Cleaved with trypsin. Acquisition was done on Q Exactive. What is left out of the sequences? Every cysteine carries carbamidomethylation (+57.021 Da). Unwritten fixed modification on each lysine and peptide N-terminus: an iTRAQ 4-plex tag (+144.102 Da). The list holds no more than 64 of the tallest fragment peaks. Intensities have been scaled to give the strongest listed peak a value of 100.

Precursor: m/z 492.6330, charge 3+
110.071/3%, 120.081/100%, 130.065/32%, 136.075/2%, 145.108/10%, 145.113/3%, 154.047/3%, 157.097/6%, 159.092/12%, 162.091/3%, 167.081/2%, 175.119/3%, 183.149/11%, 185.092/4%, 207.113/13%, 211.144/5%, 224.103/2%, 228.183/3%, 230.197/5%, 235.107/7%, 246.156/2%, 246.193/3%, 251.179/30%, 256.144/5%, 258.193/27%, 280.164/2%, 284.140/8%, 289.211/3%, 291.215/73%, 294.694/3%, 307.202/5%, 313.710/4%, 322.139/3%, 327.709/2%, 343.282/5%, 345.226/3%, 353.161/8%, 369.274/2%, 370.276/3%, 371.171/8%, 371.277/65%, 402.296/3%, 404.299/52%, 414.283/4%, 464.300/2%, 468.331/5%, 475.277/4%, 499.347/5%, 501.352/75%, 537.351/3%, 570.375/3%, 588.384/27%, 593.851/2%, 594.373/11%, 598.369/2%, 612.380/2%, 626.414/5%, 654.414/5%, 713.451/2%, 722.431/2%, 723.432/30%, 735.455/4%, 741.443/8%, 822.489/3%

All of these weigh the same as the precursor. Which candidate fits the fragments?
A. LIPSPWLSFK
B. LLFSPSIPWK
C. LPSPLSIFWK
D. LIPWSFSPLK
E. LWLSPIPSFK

The answer is D, LIPWSFSPLK. The b and y ion matches total 4 for A, 3 for B, 2 for C, 13 for D and 4 for E.

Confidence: 99%
Fragment matches: F immonium (120.081), whole tag (145.108), int SP-CO (157.097), W immonium (159.092), int SP-H2O (167.081), int IP-CO (183.149), int SP (185.092), int SF-CO (207.113), int IP (211.144), a1 (230.197), int SF (235.107), y3^2 (251.179), int PW-CO (256.144), b1 (258.193), int PW (284.140), y1 (291.215), y4^2 (294.694), int SFS (322.139), a2 (343.282), int PWS-H2O (353.161), int PWS (371.171), b2 (371.277), y2 (404.299), b3 (468.331), y3 (501.352), y4-H2O (570.375), y4 (588.384), a4 (626.414), b4 (654.414), a5 (713.451), b5-H2O (723.432), y5 (735.455), b5 (741.443), y6 (822.489)